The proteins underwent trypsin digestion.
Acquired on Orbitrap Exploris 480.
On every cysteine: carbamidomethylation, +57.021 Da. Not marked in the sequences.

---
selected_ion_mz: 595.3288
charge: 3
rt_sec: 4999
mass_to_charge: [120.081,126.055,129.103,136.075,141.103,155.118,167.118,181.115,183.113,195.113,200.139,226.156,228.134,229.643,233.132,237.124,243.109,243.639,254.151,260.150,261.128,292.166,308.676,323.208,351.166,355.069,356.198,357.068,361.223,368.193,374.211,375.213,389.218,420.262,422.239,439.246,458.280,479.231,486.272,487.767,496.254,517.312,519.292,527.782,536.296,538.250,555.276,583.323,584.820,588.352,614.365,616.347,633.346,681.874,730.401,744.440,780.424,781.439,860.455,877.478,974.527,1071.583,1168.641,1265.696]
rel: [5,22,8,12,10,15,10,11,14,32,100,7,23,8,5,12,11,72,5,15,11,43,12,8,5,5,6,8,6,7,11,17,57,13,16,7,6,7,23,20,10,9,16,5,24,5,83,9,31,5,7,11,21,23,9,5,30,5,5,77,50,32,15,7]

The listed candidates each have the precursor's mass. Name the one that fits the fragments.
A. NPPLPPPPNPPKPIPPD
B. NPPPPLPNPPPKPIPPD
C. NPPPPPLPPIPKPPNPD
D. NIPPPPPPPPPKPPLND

The answer is D.

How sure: 0.99
Ions assigned:
- 200.139: a2+
- 555.276: y5+
- 877.478: y8+
- 389.218: internal PPPP
- 974.527: y9+
- 292.166: internal PPP
- 195.113: internal PP
- 1071.583: y10+
- 584.820: y11++
- 780.424: y7+
- 536.296: y10++
- 228.134: b2+
- 681.874: y13++
- 486.272: internal PPPPP
- 633.346: y12++
- 487.767: y9++
- 422.239: b4+
- 519.292: b5+
- 1168.641: y11+
- 420.262: internal PPPK
- 616.347: b6+
- 167.118: internal PP-CO
- 517.312: internal PPPPK
- 730.401: y14++
- 583.323: internal PPPPPP
- 323.208: internal PPK
- 439.246: y8++
- 614.365: internal PPPPPK
- 1265.696: y12+
- 226.156: internal PK
- 538.250: y5-NH3+
- 588.352: a6+
- 527.782: y10-NH3++
- 860.455: y8-NH3+